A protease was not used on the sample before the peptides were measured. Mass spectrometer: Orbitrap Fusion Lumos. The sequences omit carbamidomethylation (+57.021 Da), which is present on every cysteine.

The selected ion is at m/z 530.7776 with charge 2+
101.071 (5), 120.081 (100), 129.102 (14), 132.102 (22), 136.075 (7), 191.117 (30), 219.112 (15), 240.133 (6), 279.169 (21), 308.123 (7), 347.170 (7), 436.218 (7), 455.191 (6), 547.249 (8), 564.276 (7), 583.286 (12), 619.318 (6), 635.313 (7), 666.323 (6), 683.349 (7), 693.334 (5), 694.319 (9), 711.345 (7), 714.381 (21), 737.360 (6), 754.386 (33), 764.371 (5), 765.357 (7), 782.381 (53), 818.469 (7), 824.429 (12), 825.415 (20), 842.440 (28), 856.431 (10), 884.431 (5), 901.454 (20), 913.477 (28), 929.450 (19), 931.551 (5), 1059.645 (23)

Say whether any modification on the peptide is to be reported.
No, none to report.

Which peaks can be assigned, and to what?
132.102 is y1, 279.169 is y2, 714.381 is y6, 842.440 is y7, 913.477 is y8, 219.112 is b2, 347.170 is b3, 619.318 is b6, 782.381 is b7, 929.450 is b8, 824.429 is y7-H2O, 825.415 is y7-NH3, 764.371 is b7-H2O, 765.357 is b7-NH3, 191.117 is a2, 754.386 is a7, 901.454 is a8, 308.123 is int(SGY), 436.218 is int(KSGY), 455.191 is int(SGYF), 101.071 is imm. Q, 120.081 is imm. F, 136.075 is imm. Y

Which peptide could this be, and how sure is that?
FAQKSGYFL
Reliability: 0.99